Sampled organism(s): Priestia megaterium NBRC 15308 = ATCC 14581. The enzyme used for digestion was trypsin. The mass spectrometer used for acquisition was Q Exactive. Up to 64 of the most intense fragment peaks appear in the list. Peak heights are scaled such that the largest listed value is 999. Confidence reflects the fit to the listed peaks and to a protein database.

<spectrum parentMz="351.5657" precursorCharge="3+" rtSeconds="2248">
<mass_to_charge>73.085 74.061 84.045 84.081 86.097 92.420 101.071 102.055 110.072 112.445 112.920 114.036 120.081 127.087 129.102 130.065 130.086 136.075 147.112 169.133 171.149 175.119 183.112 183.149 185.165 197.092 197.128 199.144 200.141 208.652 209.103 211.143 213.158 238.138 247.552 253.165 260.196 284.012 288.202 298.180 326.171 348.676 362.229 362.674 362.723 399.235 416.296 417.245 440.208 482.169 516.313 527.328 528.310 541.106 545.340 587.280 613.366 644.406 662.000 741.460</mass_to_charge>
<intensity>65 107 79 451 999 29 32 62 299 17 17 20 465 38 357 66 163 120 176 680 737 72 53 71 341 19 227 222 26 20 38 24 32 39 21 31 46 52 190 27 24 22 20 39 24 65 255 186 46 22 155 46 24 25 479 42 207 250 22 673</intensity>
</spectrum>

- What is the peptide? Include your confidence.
  VVIPVELRK
Reliability: 0.99

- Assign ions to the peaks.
  147.112	y1 +K
74.061	y1++
416.296	y3 +LR
208.652	y3++
545.340	y4 +E
644.406	y5 +V
741.460	y6 +P
199.144	b2 +VV
129.102	y1-H2O
130.086	y1-NH3
200.141	y3-NH3++
527.328	y4-H2O
528.310	y4-NH3
362.229	y6-H2O++
362.723	y6-NH3++
171.149	a2
169.133	internal-PV-CO
183.149	internal-IP-CO
185.165	internal-VI-CO
197.128	internal-PV
211.143	internal-IP
213.158	internal-VI
326.171	internal-PVE
399.235	internal-ELR
84.045	imm(E-H2O)
84.081	imm(K-NH3)
86.097	imm(L/I)
102.055	imm(E)

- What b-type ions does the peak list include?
  b2.